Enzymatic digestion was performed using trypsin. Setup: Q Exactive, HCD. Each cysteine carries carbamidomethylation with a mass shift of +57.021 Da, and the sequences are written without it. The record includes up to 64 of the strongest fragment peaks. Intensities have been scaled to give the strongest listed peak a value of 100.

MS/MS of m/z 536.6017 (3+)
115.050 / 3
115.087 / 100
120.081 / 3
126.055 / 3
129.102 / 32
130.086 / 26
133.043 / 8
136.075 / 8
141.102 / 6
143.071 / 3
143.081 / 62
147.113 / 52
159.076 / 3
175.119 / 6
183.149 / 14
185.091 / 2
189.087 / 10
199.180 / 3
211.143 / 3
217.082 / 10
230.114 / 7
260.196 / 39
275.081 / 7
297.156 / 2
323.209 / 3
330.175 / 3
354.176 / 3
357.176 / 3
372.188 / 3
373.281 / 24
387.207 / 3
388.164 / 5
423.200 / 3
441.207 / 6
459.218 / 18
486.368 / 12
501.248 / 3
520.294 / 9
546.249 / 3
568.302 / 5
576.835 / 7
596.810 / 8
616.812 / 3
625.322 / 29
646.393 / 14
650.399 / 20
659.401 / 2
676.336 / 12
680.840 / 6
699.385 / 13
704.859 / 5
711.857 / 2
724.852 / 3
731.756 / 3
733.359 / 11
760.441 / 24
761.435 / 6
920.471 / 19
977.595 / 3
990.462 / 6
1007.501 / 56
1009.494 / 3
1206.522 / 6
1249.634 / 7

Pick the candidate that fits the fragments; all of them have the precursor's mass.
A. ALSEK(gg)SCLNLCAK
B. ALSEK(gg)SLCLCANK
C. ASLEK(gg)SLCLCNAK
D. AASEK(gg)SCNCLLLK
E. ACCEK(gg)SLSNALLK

Answer: D
Totals of matched b and y ions: 1 for A, 1 for B, 2 for C, 13 for D and 3 for E.

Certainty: firm, 99%
Peak annotations: 147.113: y1, 260.196: y2, 373.281: y3, 486.368: y4, 646.393: y5, 760.441: y6, 920.471: y7, 1007.501: y8, 1249.634: y9, 625.322: y9 2+, 733.359: y11 2+, 143.081: b2, 230.114: b3, 129.102: y1-H2O, 130.086: y1-NH3, 990.462: y8-NH3, 616.812: y9-NH3 2+, 680.840: y10-H2O 2+, 724.852: y11-NH3 2+, 115.087: a2, 159.076: int(AS), 189.087: int(SE-CO), 217.082: int(SE), 275.081: int(CN), 330.175: int(K(gg)S), 354.176: int(EK(gg)-H2O), 372.188: int(EK(gg)), 387.207: int(CLL), 388.164: int(NCL), 441.207: int(SEK(gg)-H2O), 459.218: int(SEK(gg)), 501.248: int(NCLL), 546.249: int(SEK(gg)S), 133.043: imm. C(cam)